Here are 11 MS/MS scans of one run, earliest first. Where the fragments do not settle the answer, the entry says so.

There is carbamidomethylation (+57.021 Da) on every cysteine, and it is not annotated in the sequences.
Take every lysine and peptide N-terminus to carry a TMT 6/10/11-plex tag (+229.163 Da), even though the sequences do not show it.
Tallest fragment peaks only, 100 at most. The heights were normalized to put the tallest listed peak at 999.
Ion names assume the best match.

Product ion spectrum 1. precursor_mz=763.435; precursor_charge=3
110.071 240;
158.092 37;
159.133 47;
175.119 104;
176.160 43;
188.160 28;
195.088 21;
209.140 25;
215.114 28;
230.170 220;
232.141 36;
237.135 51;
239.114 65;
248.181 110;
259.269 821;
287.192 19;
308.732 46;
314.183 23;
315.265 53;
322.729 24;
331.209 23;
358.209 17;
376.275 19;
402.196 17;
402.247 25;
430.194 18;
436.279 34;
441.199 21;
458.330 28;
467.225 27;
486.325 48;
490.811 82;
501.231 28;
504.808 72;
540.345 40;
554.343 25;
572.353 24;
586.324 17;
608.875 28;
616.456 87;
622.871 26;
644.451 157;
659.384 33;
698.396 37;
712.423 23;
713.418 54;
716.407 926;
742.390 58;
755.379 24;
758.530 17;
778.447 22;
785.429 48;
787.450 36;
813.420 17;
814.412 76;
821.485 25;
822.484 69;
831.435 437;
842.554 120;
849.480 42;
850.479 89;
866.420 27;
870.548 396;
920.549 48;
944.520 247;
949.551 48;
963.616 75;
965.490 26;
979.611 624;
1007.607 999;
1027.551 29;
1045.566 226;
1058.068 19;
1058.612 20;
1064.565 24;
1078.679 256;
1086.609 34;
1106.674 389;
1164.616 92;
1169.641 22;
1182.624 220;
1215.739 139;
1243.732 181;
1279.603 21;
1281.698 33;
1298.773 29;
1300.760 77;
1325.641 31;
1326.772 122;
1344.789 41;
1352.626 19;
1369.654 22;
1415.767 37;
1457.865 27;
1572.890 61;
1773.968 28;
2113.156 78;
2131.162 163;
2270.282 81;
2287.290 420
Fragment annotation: H immonium = 110.071; y1-NH3 = 158.092; y1 = 175.119; internal HV-CO = 209.140; y2-NH3 = 215.114; cleaved tag = 230.170; y2 = 232.141; internal HV = 237.135; internal HT = 239.114; b1 = 287.192; y3-NH3 = 314.183; b2++ = 322.729; y3 = 331.209; y4 = 402.247; internal HTLN(deam) = 467.225; y6 = 572.353; a2 = 616.456; b2 = 644.451; y7 = 659.384; y8-H2O = 698.396; y8 = 716.407; y9-H2O = 813.420; y9-NH3 = 814.412; y9 = 831.435; a4 = 842.554; b4 = 870.548; y10 = 944.520; a5 = 979.611; b5 = 1007.607; y11-H2O = 1027.551; y11 = 1045.566; a6 = 1078.679; b6 = 1106.674; y12-H2O = 1164.616; y12 = 1182.624; a7 = 1215.739; b7 = 1243.732; y13 = 1281.698; b8-H2O = 1326.772; b8 = 1344.789; b9 = 1457.865; b10 = 1572.890; b13 = 1773.968
Call: GKPEHVHTLN(deam)GSGLAVGR (very high, 99%)
Mods: deamidation on N10
Calculated mass: 2287.2803 Da
Backbone bonds with an ion: 16 of 17
Protein: Serine--tRNA ligase (serS, P37464)
Organism: Bacillus subtilis

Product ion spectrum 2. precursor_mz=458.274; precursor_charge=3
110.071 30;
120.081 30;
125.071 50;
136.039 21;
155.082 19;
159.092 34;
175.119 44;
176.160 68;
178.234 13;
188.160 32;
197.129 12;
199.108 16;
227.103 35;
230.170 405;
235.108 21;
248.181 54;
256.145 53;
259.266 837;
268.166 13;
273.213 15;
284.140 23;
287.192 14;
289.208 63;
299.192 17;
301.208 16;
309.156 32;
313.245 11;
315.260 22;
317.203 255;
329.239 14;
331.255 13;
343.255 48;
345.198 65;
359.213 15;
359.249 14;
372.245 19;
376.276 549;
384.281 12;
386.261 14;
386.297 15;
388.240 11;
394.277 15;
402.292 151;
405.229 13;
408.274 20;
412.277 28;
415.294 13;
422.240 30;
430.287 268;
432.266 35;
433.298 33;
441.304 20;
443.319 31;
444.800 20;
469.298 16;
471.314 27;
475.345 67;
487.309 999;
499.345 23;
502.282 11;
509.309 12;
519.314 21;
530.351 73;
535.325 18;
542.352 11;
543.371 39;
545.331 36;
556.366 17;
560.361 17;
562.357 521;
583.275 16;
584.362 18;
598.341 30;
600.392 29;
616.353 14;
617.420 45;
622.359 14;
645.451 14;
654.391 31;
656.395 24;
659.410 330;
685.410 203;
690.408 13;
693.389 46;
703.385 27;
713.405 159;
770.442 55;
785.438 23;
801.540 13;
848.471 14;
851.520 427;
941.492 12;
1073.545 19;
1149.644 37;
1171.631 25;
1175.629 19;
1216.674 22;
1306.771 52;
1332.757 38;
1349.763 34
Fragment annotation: internal GP = 155.082; W immonium = 159.092; internal PE-CO = 199.108; internal PE = 227.103; cleaved tag = 230.170; internal PW-CO = 256.145; internal IGP = 268.166; internal PW = 284.140; a1 = 289.208; b1 = 317.203; y1-NH3 = 359.249; y1 = 376.276; a2 = 402.292; b2-H2O = 412.277; b2 = 430.287; b3-H2O = 469.298; b3 = 487.309; y2-NH3 = 545.331; a4 = 556.366; y2 = 562.357; b4 = 584.362; y3 = 659.410; a5 = 685.410; b5 = 713.405; y4-H2O = 770.442
Call: SIGPEPWK selected as M+1 (very high, 99%)
Mods: only the fixed ones
Calculated mass: 1370.7964 Da
Backbone bonds with an ion: 7 of 7
Protein: Glycine--tRNA ligase alpha subunit (glyQ, P54380)
Organism: Bacillus subtilis

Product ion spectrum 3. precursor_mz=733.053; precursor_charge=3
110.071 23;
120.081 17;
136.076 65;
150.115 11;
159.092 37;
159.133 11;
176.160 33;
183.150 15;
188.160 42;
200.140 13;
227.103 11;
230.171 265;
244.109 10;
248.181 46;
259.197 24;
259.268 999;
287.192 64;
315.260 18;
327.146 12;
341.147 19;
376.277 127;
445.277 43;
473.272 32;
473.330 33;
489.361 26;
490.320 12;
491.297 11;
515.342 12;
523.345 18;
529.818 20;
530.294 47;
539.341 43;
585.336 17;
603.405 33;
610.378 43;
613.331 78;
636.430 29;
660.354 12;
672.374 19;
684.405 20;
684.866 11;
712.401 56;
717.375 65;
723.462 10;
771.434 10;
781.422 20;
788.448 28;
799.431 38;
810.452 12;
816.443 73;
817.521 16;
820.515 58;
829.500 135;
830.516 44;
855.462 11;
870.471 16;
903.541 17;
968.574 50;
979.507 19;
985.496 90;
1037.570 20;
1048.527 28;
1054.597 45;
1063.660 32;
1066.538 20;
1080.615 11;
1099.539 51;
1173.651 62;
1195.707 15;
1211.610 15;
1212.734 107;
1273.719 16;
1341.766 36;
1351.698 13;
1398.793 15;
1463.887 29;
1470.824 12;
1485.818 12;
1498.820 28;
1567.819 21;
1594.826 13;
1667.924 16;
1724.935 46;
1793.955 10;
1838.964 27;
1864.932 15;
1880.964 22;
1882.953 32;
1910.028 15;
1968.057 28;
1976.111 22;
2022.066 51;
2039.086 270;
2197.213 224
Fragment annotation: Y immonium = 136.076; cleaved tag = 230.171; y1 = 376.277; y2 = 539.341; y3 = 610.378; b4 = 660.354; b5 = 717.375; y4 = 723.462; a6 = 788.448; b6 = 816.443; y5 = 820.515; b7 = 979.507; b8-H2O = 1048.527; b8 = 1066.538
Call: QNTSGVYSYM(ox)PLAYK selected as M+1 (high, 90%)
Mods: oxidation on M10
Calculated mass: 2195.1338 Da
Backbone bonds with an ion: 10 of 14
Protein: Proline--tRNA ligase (proS, O31755)
Organism: Bacillus subtilis

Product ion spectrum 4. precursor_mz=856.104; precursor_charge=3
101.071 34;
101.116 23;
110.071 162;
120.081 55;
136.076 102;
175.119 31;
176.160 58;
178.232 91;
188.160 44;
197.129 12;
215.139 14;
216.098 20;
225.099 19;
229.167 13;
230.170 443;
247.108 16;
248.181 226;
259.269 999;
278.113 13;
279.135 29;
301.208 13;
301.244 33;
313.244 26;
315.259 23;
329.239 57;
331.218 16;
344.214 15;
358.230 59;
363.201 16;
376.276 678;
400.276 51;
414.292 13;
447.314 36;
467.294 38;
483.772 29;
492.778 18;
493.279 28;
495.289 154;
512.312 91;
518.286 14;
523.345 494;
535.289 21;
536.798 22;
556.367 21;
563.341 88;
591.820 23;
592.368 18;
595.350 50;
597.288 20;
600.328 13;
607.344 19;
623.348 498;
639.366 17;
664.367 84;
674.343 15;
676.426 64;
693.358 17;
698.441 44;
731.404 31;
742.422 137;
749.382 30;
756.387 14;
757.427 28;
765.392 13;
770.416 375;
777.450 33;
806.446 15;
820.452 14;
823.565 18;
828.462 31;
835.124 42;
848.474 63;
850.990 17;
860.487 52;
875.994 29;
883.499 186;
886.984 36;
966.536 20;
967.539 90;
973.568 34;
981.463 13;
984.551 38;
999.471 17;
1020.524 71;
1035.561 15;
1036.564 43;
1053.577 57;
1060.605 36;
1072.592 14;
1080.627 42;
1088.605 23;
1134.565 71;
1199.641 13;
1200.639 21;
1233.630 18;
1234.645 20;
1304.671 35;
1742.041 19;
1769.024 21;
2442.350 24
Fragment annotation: H immonium = 110.071; Y immonium = 136.076; cleaved tag = 230.170; a1 = 301.244; b1 = 329.239; y1 = 376.276; b2 = 400.276; y2 = 447.314; b3 = 563.341; y3 = 607.344; y4 = 664.367; b4 = 676.426; y5 = 777.450; b6 = 848.474; y6-CH4SO = 860.487; y7-CH4SO = 973.568; b8 = 1020.524; y8-CH4SO = 1060.605; b9 = 1134.565; b10 = 1233.630; b11 = 1304.671
Call: VAYIGDGN(deam)NVAHSLM(ox)IGCAK selected as M+1 (high, 85%)
Mods: deamidation on N8 and oxidation on M15
Calculated mass: 2564.3133 Da
Backbone bonds with an ion: 14 of 19
Protein: Ornithine carbamoyltransferase (argF, P18186)
Organism: Bacillus subtilis

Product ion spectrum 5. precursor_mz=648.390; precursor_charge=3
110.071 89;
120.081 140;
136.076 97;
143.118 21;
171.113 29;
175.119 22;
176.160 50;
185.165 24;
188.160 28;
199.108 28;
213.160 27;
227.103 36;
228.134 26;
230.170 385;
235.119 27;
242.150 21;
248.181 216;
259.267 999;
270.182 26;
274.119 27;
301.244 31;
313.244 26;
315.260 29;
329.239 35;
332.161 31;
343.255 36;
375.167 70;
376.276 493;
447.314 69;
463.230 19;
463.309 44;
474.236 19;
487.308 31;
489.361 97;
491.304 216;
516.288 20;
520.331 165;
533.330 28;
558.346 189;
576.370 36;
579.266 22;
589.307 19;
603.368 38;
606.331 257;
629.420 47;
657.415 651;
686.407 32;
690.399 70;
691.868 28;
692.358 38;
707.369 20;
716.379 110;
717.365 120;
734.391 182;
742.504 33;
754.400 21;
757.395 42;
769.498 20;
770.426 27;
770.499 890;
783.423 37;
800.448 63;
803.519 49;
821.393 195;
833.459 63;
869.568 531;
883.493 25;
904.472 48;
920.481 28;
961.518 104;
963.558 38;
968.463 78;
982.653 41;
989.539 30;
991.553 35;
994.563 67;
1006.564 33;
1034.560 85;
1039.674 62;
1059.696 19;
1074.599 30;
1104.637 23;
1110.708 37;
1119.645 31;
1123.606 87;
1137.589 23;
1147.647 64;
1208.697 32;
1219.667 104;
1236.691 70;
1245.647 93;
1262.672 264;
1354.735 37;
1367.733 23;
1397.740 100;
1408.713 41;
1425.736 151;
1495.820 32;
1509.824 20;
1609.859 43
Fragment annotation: internal AV-CO = 143.118; internal AV = 171.113; internal VI-CO = 185.165; internal VI = 213.160; internal VQ = 228.134; cleaved tag = 230.170; internal LGA = 242.150; internal VLG = 270.182; a1 = 315.260; b1 = 343.255; y1 = 376.276; b3 = 487.308; y2 = 491.304; b4 = 558.346; y3-NH3 = 589.307; y3 = 606.331; a5 = 629.420; b5 = 657.415; y4-H2O = 716.379; y4-NH3 = 717.365; y4 = 734.391; a6 = 742.504; b6 = 770.499; y5 = 833.459; b7 = 869.568; y7 = 961.518; b8 = 982.653; b9 = 1039.674; y8 = 1074.599; b10 = 1110.708
Call: LGSAVIVLGAVQN(deam)DK (very high, 99%)
Mods: deamidation on N13
Calculated mass: 1942.1505 Da
Backbone bonds with an ion: 13 of 14
Protein: Alanine--tRNA ligase (alaS, O34526)
Organism: Bacillus subtilis

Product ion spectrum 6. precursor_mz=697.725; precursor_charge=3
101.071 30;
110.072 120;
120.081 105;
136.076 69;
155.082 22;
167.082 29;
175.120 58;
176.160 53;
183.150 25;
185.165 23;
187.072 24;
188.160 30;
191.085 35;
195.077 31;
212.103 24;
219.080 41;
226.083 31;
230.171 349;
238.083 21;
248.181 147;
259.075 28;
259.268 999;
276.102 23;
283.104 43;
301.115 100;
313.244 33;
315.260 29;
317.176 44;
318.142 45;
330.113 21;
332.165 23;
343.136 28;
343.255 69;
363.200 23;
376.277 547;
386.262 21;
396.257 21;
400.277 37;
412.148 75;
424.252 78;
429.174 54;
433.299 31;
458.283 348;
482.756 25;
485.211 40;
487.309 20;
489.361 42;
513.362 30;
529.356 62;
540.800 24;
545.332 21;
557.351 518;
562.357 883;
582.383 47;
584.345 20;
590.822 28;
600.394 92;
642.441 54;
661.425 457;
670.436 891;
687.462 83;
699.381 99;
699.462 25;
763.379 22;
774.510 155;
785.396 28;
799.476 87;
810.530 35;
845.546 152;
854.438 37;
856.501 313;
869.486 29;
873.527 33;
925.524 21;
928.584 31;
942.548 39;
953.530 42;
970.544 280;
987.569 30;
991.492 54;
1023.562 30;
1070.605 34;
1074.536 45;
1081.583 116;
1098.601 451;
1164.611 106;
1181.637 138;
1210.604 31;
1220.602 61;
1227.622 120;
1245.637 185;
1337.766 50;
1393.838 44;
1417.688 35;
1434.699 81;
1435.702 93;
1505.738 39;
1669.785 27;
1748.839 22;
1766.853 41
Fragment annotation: Q immonium = 101.071; internal Q(deam)G = 187.072; internal M(ox)A-CO = 191.085; internal M(ox)A = 219.080; cleaved tag = 230.171; internal QM(ox) = 276.102; internal Q(deam)GN = 301.115; a1 = 315.260; internal M(ox)AL = 332.165; b1 = 343.255; y1 = 376.277; internal Q(deam)GNQ = 429.174; b2 = 458.283; a3 = 529.356; y2-NH3 = 545.332; b3 = 557.351; y2 = 562.357; a4 = 642.441; y3 = 661.425; b4 = 670.436; y4 = 774.510; b5 = 799.476; y5 = 845.546; b6 = 856.501; y6-CH4SO = 928.584; a7 = 942.548; b7 = 970.544; a8 = 1070.605; b8-NH3 = 1081.583; b8 = 1098.601; b9-CH4SO = 1181.637; b9-H2O = 1227.622; b9 = 1245.637
Call: IDVIQ(deam)GNQM(ox)ALVWK selected as M+1 (high, 90%)
Mods: deamidation on Q5 and oxidation on M9
Calculated mass: 2089.1647 Da
Backbone bonds with an ion: 13 of 13
Protein: Spore coat protein I (cotI, O34656)
Organism: Bacillus subtilis

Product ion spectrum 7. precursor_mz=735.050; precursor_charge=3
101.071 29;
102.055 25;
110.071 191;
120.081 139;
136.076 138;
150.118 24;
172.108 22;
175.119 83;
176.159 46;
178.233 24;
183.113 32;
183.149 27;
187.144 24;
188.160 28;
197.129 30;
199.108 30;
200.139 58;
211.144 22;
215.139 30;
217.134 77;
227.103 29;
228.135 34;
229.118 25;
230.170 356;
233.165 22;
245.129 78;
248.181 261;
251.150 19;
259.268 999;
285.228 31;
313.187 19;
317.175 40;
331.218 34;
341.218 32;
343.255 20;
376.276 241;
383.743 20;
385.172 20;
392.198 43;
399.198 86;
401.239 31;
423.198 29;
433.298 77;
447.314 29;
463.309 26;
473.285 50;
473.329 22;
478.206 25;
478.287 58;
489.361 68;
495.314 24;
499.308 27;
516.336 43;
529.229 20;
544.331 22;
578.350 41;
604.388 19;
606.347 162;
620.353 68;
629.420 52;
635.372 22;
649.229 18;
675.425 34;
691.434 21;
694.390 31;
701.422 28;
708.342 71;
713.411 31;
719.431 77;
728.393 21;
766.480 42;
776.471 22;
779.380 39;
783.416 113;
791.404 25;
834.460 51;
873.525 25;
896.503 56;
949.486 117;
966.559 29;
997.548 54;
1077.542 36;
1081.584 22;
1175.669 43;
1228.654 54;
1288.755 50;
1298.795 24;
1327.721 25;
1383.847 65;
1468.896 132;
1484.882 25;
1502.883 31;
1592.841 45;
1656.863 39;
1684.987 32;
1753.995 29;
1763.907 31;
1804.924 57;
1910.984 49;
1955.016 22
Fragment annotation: Q immonium = 101.071; F immonium = 120.081; Y immonium = 136.076; y1 = 175.119; internal GGL = 228.135; cleaved tag = 230.170; b1 = 331.218; y5 = 473.285; b2 = 478.287; a3 = 578.350; b3 = 606.347; y6 = 620.353; a4 = 691.434; b4-H2O = 701.422; b4 = 719.431; y7 = 783.416; b5 = 834.460; y8 = 896.503; b6 = 949.486; y9 = 997.548; b7 = 1077.542
Call: TFQLN(deam)DQQTLYFGGLAR selected as M+1 (high, 85%)
Mods: deamidation on N5
Calculated mass: 2201.1320 Da
Backbone bonds with an ion: 13 of 16
Protein: Uncharacterized protein YqeH (yqeH, P54453)
Organism: Bacillus subtilis

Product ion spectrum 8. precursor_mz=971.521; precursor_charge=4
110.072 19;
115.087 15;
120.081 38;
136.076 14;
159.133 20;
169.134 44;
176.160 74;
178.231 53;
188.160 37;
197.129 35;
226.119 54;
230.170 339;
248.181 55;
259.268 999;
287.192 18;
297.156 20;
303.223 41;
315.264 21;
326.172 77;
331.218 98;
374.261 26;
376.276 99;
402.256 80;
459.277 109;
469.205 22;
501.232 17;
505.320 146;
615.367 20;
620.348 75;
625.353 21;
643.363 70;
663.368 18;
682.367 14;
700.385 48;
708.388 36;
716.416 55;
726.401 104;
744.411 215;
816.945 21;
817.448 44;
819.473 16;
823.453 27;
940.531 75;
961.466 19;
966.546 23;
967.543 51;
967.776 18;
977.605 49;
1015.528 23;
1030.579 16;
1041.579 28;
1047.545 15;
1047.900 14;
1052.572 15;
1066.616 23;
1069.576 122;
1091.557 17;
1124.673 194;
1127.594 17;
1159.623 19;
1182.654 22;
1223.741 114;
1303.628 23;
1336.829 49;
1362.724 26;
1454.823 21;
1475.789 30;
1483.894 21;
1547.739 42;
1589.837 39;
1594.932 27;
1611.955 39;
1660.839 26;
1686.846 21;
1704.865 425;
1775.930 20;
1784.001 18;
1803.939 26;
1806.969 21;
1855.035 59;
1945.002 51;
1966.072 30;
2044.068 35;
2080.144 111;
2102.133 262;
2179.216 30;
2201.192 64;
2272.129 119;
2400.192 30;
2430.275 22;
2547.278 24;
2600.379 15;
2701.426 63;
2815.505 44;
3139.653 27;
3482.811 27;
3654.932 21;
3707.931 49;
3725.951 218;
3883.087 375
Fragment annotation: none made
Call: unknown

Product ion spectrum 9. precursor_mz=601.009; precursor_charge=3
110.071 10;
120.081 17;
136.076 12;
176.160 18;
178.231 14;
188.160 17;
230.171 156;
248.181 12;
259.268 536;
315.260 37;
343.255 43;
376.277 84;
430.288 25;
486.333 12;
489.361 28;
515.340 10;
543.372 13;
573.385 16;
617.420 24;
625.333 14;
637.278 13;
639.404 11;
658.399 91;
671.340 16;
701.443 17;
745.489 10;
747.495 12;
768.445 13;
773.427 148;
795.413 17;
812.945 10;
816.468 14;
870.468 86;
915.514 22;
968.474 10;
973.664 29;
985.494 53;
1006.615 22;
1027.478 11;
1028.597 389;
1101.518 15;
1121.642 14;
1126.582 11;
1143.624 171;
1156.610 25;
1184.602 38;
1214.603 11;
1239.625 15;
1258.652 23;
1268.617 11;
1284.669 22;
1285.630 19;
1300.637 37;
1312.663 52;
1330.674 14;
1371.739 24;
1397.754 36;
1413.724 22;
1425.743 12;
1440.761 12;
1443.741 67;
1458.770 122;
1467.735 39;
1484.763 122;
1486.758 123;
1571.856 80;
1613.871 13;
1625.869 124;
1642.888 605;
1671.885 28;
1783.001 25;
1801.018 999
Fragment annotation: F immonium = 120.081; cleaved tag = 230.171; a1 = 315.260; b1 = 343.255; y1 = 376.277; b2 = 430.288; y2 = 489.361; b3 = 543.372; y3 = 617.420; b4 = 658.399; y4 = 768.445; b5 = 773.427; y5 = 915.514; y6 = 1028.597; y7 = 1143.624; a8 = 1156.610; b8 = 1184.602; y8 = 1258.652; a9 = 1284.669; b9 = 1312.663; y9 = 1371.739; a10 = 1397.754; b10 = 1425.743; y10-H2O = 1440.761; y10 = 1458.770; parent = 1801.018
Call: LSLDDLFEQIK with a sodium ion in place of a proton (+21.982 Da); the site is not settled (high, 90%)
Protein: Translation initiation factor IF-2 (infB, P17889)
Organism: Bacillus subtilis

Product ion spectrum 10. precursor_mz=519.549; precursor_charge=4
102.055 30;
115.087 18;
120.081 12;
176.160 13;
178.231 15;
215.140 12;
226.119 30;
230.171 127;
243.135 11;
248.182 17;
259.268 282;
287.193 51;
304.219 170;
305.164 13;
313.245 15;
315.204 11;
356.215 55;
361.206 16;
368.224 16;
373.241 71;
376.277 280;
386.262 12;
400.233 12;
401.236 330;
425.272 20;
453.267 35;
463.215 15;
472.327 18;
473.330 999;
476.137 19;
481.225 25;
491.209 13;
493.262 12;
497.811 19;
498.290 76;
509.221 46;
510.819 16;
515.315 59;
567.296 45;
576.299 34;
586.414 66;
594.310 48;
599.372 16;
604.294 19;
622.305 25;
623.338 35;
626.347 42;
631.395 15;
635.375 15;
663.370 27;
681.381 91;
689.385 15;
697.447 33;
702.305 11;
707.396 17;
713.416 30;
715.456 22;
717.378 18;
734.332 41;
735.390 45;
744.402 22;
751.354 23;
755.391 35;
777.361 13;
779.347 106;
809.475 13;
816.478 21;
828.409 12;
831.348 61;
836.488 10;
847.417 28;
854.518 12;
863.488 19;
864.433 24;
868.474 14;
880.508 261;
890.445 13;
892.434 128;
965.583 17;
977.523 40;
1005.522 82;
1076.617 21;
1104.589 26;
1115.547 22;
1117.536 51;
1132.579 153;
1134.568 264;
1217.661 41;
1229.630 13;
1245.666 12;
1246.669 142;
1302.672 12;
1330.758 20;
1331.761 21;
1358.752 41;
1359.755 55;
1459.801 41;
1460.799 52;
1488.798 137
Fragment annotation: E immonium = 102.055; internal IE-CO = 215.140; internal PQ = 226.119; cleaved tag = 230.171; internal IE = 243.135; b1 = 287.193; a2 = 373.241; y1 = 376.277; b2 = 401.236; y2 = 473.330; b3 = 498.290; internal E(al)LIE = 509.221; y3 = 586.414; b4 = 626.347; y4-H2O = 697.447; y4 = 715.456; internal PQE(al)LIE = 734.332; a5 = 751.354; b5 = 779.347; a6 = 864.433; b6 = 892.434; a7 = 977.523; b7 = 1005.522; b8-NH3 = 1117.536; b8 = 1134.568; b9-H2O = 1229.630
Call: GNPQELIELLELPK and an aluminium ion in place of three protons (+23.958 Da), position not fixed by the fragments (high, 90%)
Protein: FMN reductase [NAD(P)H] (nfrA2, P94424)
Organism: Bacillus subtilis

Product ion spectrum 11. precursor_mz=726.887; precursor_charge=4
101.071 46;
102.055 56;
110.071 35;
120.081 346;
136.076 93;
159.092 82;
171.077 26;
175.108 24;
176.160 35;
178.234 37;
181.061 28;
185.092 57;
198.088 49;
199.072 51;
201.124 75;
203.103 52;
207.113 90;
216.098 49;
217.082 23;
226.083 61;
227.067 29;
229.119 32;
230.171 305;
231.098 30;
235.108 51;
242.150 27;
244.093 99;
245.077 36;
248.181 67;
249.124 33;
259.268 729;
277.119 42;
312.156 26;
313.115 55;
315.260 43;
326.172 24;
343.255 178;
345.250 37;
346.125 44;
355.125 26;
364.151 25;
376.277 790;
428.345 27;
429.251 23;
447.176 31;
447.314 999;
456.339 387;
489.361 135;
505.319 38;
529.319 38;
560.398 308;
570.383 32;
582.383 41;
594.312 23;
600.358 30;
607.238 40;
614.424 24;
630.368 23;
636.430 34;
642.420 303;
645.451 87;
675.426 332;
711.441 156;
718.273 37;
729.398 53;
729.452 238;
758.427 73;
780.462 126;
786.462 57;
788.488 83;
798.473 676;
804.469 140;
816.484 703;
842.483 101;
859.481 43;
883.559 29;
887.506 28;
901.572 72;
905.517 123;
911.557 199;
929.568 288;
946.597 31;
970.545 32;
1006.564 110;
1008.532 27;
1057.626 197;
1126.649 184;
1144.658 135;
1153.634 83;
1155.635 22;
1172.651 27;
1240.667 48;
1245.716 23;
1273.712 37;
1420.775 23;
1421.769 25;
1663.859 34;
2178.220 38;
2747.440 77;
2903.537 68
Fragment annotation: Q immonium = 101.071; E immonium = 102.055; F immonium = 120.081; W immonium = 159.092; internal TT-CO = 175.108; internal TT-H2O = 185.092; internal QS-H2O = 198.088; internal ES-H2O = 199.072; internal SI = 201.124; internal TT = 203.103; internal SF-CO = 207.113; internal QS = 216.098; internal ES = 217.082; internal EN-H2O = 226.083; internal ED-H2O = 227.067; internal DL = 229.119; cleaved tag = 230.171; internal TE = 231.098; internal SF = 235.108; internal IQ = 242.150; internal EN = 244.093; internal ED = 245.077; internal FT = 249.124; internal FE = 277.119; a1 = 315.260; b1 = 343.255; internal TED = 346.125; internal SFE = 364.151; y1 = 376.277; a2 = 428.345; internal TTED = 447.176; y2 = 447.314; b2 = 456.339; y3 = 560.398; a3 = 614.424; b3 = 642.420; y4 = 675.426; b4-H2O = 711.441; b4 = 729.452; y5-H2O = 786.462; a5 = 788.488; b5-H2O = 798.473; y5 = 804.469; b5 = 816.484; y6-H2O = 887.506; a6 = 901.572; y6 = 905.517; b6-H2O = 911.557; b6 = 929.568; y7 = 1006.564; b7 = 1057.626; b8-H2O = 1126.649; b8 = 1144.658; y8 = 1153.634; y9 = 1240.667; b9-H2O = 1273.712; b10 = 1420.775; b10 isotope = 1421.769; b12 = 1663.859
Call: LIWSSIQSFENESFTTEDLAK selected as M+1 (very high, 98%)
Mods: only the fixed ones
Calculated mass: 2902.5006 Da
Backbone bonds with an ion: 18 of 20
Protein: Transcriptional regulatory protein MalR (malR, O05251)
Organism: Bacillus subtilis

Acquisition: This sample is of Bacillus subtilis PY79 origin. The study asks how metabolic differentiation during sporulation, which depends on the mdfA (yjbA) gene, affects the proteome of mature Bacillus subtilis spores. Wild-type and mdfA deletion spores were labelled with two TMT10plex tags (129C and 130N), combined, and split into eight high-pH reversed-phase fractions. Experimental condition: strain: PY79; material: mature spores; extract: high pH reversed-phase peptide fraction; fraction: 5. Protein digestion was performed with trypsin. Mass spectrometer used: Orbitrap Fusion.